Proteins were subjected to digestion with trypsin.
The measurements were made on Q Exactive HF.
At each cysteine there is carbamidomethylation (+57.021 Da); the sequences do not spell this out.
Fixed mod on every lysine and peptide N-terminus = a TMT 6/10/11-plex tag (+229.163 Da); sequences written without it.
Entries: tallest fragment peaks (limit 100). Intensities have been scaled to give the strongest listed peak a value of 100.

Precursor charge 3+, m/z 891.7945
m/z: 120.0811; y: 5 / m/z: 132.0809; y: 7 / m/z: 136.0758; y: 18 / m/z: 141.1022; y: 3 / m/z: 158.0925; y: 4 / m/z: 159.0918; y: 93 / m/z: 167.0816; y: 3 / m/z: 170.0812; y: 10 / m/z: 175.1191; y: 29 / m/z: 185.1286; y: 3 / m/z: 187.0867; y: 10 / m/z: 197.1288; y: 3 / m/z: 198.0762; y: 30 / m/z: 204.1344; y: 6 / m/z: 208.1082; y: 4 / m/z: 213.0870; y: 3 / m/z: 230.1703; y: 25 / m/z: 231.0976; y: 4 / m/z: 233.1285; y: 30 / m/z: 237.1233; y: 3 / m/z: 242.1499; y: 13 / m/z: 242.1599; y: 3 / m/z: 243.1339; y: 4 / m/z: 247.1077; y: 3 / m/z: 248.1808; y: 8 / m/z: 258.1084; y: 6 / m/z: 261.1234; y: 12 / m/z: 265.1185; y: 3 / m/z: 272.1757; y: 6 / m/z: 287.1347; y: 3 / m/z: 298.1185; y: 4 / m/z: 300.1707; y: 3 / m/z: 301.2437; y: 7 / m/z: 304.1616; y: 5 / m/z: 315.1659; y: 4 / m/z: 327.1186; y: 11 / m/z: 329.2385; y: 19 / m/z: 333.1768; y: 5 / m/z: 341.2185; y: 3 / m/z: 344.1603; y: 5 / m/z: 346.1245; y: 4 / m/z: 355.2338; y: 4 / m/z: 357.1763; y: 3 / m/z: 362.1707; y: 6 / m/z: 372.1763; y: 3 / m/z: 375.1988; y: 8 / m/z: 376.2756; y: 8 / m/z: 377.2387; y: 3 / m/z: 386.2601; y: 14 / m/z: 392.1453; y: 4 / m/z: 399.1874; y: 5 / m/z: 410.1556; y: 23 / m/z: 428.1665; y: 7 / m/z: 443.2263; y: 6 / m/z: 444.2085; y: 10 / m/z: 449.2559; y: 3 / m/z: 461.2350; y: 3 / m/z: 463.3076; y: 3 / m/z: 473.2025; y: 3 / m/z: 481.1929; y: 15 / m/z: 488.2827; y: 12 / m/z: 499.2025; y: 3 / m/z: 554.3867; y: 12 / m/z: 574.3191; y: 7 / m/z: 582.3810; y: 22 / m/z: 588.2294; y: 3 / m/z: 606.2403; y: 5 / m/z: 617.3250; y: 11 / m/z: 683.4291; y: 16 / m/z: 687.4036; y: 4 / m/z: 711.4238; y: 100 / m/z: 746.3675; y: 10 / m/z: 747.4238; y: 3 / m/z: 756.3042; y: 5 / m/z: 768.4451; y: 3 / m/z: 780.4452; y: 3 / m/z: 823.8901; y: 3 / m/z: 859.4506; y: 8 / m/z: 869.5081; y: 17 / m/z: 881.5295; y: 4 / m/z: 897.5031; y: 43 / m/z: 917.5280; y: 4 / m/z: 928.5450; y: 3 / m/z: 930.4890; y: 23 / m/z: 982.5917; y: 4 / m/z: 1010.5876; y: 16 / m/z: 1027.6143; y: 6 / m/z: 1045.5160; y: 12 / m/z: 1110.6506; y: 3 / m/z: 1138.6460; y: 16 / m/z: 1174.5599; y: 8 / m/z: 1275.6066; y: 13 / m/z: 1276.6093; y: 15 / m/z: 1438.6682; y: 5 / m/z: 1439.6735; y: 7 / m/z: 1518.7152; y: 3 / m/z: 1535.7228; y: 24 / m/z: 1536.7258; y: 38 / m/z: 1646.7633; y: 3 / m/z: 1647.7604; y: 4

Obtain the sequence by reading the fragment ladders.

The precursor at m/z 891.7945, charge 3+, has a neutral mass of 2672.362 Da.

y series, reading in from the C-terminus, initial value water plus a proton (19.018):
y1 175.1191: +156.1013 = R
y2 304.1616: +129.0425 = E
y3 375.1988: +71.0372 = A
y4 488.2827: +113.0839 = L/I
y5 617.3250: +129.0423 = E
y6 746.3675: +129.0425 = E
y7 859.4506: +113.0831 = L/I
y8 930.4890: +71.0384 = A
y9 1045.5160: +115.0270 = D
y10 1174.5599: +129.0439 = E
y11 1275.6066: +101.0467 = T
y12 1438.6682: +163.0616 = Y
y13 1535.7228: +97.0546 = P
Gap from the last y ion to MH+: 1137.65 = residues not identified by this step

Start at 1.007 (a proton) and follow the b series from the N-terminus:
b1 329.2385: +328.2312 = V with the terminal +229.16
b2 386.2601: +57.0216 = G
b4 582.3810: +196.1209 = a gap that fits P + V (order open)
b5 711.4238: +129.0428 = E
b6 897.5031: +186.0793 = W
b7 1010.5876: +113.0845 = L/I
b8 1138.6460: +128.0584 = Q

Putting the steps together: VG(196.1209 Da)EWLQPYTEDALEELAER. This is not a full sequence. Read L as L or I.

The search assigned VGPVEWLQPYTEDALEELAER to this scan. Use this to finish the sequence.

Gap 196.1209 -> PV (196.121)
Total: 2672.354 Da calculated, 2672.362 Da from the precursor.

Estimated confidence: 99%
Annotation:
175.1191 y1
304.1616 y2
375.1988 y3
488.2827 y4
617.3250 y5
746.3675 y6
859.4506 y7
930.4890 y8
1045.5160 y9
1174.5599 y10
1275.6066 y11
1438.6682 y12
1535.7228 y13
329.2385 b1
386.2601 b2
582.3810 b4
711.4238 b5
897.5031 b6
1010.5876 b7
1138.6460 b8
158.0925 y1-NH3
287.1347 y2-NH3
1646.7633 y14-NH3
301.2437 a1
554.3867 a4
683.4291 a5
869.5081 a6
982.5917 a7
1110.6506 a8
185.1286 int. AL
197.1288 int. PV
213.0870 int. TE-H2O
231.0976 int. TE
233.1285 int. PY-CO
237.1233 int. YT-CO
242.1499 int. LQ
243.1339 int. LE
247.1077 int. YT-H2O
261.1234 int. PY
265.1185 int. YT
272.1757 int. WL-CO
300.1707 int. WL
344.1603 int. PYT-H2O
346.1245 int. TED
362.1707 int. PYT
372.1763 int. LEE
606.2403 int. PYTED
136.0758 imm(Y)
159.0918 imm(W)
230.1703 whole tag
1276.6093 y11 13C
1439.6735 y12 13C
1536.7258 y13 13C
1647.7604 y14-NH3 13C